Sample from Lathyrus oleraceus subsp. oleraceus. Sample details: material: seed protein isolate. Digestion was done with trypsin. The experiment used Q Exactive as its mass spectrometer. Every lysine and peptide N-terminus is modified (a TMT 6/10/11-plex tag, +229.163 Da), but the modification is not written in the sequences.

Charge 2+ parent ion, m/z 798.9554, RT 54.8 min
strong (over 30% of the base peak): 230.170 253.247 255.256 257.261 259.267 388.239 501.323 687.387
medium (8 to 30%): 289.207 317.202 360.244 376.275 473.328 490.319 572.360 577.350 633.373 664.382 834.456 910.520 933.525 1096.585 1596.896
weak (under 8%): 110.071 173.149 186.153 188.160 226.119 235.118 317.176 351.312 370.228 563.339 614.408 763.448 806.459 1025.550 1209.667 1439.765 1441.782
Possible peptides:
1. SAIADFVSSNK: 0.99
Modifications: only the fixed ones | Monoisotopic mass: 1595.8925 Da | Error: +2.4 ppm | Backbone bonds with an ion: 10 of 10 | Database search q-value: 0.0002 | Organism: Pisum sativum
Interpreted peaks: tag ion at 230.17 | a1 at 289.21 | b1 at 317.20 | a2 at 360.24 | b2-H2O at 370.23 | y1 at 376.28 | b2 at 388.24 | a3 at 473.33 | y2 at 490.32 | b3 at 501.32 | b4 at 572.36 | y3 at 577.35 | y4 at 664.38 | b5 at 687.39 | y5 at 763.45 | a6 at 806.46 | b6 at 834.46 | y6 at 910.52 | b7 at 933.53 | y7 at 1025.55 | y8 at 1096.59 | y9 at 1209.67 | precursor at 1596.90